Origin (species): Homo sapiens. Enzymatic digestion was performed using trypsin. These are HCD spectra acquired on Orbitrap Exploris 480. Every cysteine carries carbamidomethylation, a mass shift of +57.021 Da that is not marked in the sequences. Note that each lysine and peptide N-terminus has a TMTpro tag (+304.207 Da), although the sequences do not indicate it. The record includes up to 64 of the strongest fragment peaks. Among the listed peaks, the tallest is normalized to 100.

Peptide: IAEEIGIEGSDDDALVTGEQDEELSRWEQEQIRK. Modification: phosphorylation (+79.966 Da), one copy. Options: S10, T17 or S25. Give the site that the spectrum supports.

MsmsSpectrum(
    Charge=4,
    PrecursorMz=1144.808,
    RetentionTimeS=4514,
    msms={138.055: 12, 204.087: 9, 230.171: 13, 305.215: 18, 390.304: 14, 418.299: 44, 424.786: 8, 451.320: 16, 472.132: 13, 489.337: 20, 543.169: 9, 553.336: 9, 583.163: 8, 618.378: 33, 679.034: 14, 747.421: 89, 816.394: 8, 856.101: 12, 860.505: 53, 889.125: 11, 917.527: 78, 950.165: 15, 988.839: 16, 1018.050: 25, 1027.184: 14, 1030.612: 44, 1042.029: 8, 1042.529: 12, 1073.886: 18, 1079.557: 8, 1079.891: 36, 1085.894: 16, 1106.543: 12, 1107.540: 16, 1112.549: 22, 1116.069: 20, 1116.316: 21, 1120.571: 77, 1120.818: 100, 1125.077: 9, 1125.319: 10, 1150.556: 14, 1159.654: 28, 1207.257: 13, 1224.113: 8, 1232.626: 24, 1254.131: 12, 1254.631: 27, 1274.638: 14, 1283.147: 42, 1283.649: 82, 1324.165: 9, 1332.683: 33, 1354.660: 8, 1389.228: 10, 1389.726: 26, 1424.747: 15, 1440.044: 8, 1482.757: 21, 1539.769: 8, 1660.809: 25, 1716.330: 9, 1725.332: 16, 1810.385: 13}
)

With the modification at S10, the peptide reads IAEEIGIEGS(+79.97)DDDALVTGEQDEELSRWEQEQIRK. ion(s): y(18)²⁺ at 1283.147, y(19)²⁺ at 1332.683 and y(21)²⁺ at 1424.747 | fits: S10 | does not fit: T17. Supporting ion data: y(13)²⁺ at 1018.050, y(18)²⁺ at 1283.147 and y(19)²⁺ at 1332.683. Fit: S10, not S25.

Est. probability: 99%
Ions assigned:
mz,ion
747.421,b(4)
1283.649,y(18)²⁺ 13C
917.527,b(6)
860.505,b(5)
1030.612,b(7)
418.299,b(1)
1283.147,y(18)²⁺
618.378,b(3)
1332.683,y(19)²⁺
1159.654,b(8)
1389.726,y(20)²⁺ 13C
1018.050,y(13)²⁺
1232.626,y(17)²⁺
489.337,b(2)
305.215,cleaved tag
451.320,y(1)
1424.747,y(21)²⁺
950.165,y(21)³⁺
679.034,y(13)³⁺
1274.638,y(18)-NH3²⁺
390.304,a(1)
1389.228,y(20)²⁺
553.336,y(6)²⁺
1324.165,y(19)-NH3²⁺
1539.769,y(23)²⁺
424.786,y(4)²⁺
1224.113,y(17)-NH3²⁺